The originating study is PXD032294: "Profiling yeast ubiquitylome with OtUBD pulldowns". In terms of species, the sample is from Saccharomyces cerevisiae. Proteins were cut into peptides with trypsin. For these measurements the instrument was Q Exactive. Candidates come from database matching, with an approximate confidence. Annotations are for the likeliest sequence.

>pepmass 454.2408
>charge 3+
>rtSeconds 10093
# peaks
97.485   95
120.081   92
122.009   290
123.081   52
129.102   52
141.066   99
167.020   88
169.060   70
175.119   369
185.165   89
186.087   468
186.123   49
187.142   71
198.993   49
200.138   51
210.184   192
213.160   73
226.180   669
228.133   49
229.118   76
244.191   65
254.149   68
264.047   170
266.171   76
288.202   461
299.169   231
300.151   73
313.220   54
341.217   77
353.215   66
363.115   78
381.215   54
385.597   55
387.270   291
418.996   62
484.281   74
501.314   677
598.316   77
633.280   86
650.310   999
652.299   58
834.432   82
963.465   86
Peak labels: {"650.310": "y5", "501.314": "y4", "186.087": "b2", "288.202": "y2", "175.119": "y1", "387.270": "y3", "299.169": "b3", "264.047": "int(C[+45.9877]N)", "185.165": "int(IV-CO)", "963.465": "y8", "633.280": "y5-NH3", "834.432": "y7", "363.115": "int(C[+45.9877]NV)", "598.316": "b6", "229.118": "int(VE)", "484.281": "y4-NH3", "213.160": "int(IV)", "169.060": "b2-NH3", "381.215": "b4-NH3", "200.138": "int(NI-CO)", "228.133": "int(NI)"}
Top hit: ANIVEALC[+45.9877]NVIR
Reliability: 99%
Not ruled out: none in contention
Modifications: methylthio (MMTS) blocking on C8 | Calculated mass: 1359.7003 Da | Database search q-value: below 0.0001 | Observed mass: 1359.701 Da